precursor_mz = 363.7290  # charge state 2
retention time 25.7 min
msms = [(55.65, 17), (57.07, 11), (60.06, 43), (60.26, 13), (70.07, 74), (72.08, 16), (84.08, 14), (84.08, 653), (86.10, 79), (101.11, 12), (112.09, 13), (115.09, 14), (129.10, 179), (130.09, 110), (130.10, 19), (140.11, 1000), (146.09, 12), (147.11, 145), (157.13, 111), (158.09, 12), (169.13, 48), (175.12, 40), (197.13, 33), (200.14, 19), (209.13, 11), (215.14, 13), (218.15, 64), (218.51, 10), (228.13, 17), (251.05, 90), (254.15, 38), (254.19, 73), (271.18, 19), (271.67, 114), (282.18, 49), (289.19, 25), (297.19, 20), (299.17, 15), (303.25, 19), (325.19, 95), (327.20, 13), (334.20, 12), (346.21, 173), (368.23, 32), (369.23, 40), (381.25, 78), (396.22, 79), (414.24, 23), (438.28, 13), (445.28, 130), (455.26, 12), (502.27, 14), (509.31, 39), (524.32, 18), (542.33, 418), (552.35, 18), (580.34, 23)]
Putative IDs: {"K(prop)PVGAAK": "80%", "(prop)-KPVGAAK": "10%"}
The peaks do not settle the modification site.
Protein: Histone H1.2 (H1-2, P16403) | Species: Homo sapiens | Precursor neutral mass: 725.443 Da
Labelled peaks for the first candidate: 147.11: y1 | 218.15: y2 | 289.19: y3 | 346.21: y4 | 445.28: y5 | 542.33: y6 | 271.67: y6^2 | 282.18: b2 | 381.25: b3 | 438.28: b4 | 509.31: b5 | 580.34: b6 | 129.10: y1-18 | 130.09: y1-17 | 200.14: y2-18 | 271.18: y3-18 | 157.13: a1 | 254.19: a2 | 552.35: a6 | 228.13: internal VGA | 254.15: internal PVG | 299.17: internal VGAA | 325.19: internal PVGA | 396.22: internal PVGAA | 70.07: Imm-P | 72.08: Imm-V | 84.08: Imm-K-17 | 101.11: Imm-K

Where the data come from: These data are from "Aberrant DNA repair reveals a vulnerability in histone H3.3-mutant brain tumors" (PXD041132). The sample under study is from Homo sapiens. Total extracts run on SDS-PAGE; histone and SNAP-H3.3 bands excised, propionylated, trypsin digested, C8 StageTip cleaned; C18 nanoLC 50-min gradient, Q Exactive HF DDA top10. Experimental condition: run type: blank. The peptides come from proteins digested with trypsin. Acquisition: HCD on Q Exactive HF.